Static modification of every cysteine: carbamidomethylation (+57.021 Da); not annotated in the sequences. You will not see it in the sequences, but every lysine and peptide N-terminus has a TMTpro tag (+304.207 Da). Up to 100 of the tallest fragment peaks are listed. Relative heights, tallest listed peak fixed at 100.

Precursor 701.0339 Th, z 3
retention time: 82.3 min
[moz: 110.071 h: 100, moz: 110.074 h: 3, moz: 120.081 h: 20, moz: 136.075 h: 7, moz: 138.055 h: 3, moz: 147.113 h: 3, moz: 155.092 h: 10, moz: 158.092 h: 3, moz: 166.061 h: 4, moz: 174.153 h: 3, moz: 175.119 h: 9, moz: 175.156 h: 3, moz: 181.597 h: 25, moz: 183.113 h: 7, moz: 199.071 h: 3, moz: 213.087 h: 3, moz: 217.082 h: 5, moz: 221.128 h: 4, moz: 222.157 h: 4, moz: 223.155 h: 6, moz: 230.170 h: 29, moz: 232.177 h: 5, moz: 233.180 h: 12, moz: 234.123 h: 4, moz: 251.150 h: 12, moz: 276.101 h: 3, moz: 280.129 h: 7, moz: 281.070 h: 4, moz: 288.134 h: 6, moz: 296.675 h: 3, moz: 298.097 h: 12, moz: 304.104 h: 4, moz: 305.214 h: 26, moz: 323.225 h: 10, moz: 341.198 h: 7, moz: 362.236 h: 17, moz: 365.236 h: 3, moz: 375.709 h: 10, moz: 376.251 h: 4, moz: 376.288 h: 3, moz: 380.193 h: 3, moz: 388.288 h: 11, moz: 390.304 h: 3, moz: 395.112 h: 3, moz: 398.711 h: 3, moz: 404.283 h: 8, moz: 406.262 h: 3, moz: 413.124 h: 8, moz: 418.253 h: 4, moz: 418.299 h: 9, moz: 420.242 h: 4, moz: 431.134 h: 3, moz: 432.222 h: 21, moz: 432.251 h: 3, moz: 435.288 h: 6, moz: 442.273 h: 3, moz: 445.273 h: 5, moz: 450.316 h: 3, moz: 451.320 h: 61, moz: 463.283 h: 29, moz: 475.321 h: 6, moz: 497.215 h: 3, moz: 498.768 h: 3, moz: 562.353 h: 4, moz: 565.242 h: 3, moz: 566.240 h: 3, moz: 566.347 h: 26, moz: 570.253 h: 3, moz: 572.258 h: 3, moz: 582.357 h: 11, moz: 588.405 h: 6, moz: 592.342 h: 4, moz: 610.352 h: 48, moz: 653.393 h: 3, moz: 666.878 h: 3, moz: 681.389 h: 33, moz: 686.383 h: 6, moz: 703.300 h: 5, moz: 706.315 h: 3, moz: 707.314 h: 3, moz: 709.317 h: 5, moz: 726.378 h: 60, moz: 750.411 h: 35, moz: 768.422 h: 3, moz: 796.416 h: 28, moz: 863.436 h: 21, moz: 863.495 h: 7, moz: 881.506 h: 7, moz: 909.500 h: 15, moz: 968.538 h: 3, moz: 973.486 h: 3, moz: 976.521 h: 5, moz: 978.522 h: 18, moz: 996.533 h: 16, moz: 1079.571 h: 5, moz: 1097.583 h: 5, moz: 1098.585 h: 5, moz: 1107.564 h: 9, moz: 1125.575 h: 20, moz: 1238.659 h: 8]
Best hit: GTFASLS[Formyl]ELHCDK, 80% / GTFAS[Formyl]LSELHCDK, 5%
Localization is not certain.
Assignments, assuming the first: 110.071 [H immonium], 120.081 [F immonium], 223.155 [int LH-CO], 251.150 [int LH], 298.097 [int HC], 305.214 [cleaved tag], 362.236 [b1], 380.193 [int ELH], 413.124 [int HCD], 432.222 [y4^2], 435.288 [a2], 445.273 [b2-H2O], 451.320 [y1], 463.283 [b2], 566.347 [y2], 582.357 [a3], 592.342 [b3-H2O], 610.352 [b3], 653.393 [a4], 681.389 [b4], 726.378 [y3], 750.411 [b5-H2O], 768.422 [b5], 863.436 [y4], 863.495 [b6-H2O], 881.506 [b6], 968.538 [a7], 976.521 [y5], 978.522 [b7-H2O], 996.533 [b7], 1097.583 [a8], 1098.585 [a8+i], 1107.564 [b8-H2O], 1125.575 [b8], 1238.659 [b9]

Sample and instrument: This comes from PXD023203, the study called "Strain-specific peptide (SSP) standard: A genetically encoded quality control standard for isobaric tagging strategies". The origin of the sample is Mus musculus. The sample: material: liver; mixed channels: liver from 8 mouse strains (129S1/SvImJ, A/J, C57BL/6J, CAST/EiJ, NOD/ShiLtJ, NZO/HlLtJ, PWK/PhJ, WSB/EiJ). The proteins were cleaved with trypsin. The fragmentation method was HCD, and the measurements were made on Orbitrap Eclipse.